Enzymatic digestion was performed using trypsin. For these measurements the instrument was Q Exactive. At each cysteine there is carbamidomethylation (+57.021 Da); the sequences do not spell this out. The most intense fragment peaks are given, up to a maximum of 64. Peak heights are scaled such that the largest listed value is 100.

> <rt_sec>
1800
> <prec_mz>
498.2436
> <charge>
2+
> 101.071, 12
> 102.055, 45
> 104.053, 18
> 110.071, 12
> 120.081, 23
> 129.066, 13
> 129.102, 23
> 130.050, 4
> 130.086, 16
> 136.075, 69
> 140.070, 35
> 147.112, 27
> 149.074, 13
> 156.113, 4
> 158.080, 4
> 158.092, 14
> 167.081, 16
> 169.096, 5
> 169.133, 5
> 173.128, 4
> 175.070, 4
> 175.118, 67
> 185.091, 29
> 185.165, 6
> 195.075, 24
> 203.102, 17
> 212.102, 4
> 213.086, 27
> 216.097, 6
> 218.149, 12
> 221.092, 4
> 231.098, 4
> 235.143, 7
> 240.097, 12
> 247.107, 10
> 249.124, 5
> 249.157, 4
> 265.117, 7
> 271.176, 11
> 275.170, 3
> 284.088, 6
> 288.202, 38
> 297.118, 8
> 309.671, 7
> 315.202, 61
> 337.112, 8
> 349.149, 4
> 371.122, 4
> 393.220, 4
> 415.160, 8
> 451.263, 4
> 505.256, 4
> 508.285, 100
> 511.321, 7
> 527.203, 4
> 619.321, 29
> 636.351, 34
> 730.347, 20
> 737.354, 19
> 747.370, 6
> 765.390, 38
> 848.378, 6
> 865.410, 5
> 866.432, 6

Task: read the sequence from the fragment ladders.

The precursor at m/z 498.2436, charge 2+, has a neutral mass of 994.473 Da.

Beginning at water plus a proton (19.018), read the y ions from the C-terminus:
y1 175.118: +156.100 = R
y2 288.202: +113.084 = L/I
y3 451.263: +163.061 = Y
y4 508.285: +57.022 = G
y5 636.351: +128.066 = Q
y6 765.390: +129.039 = E
y7 866.432: +101.042 = T
Taking the last y ion from MH+ leaves 129.05 = E

Match = ETEQGYLR, mass (calc.) = 994.472 Da. These steps cannot tell L from I.

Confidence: almost certain, 99%
Marked peaks:
m/z 101.07: Imm-Q
m/z 102.06: a1
m/z 136.08: Imm-Y
m/z 158.09: y1-NH3
m/z 175.12: y1
m/z 203.10: a2
m/z 213.09: b2-H2O
m/z 221.09: internal GY
m/z 231.10: b2
m/z 271.18: y2-NH3
m/z 288.20: y2
m/z 349.15: internal QGY
m/z 451.26: y3
m/z 508.29: y4
m/z 527.20: b5-H2O
m/z 619.32: y5-NH3
m/z 636.35: y5
m/z 747.37: y6-H2O
m/z 765.39: y6
m/z 866.43: y7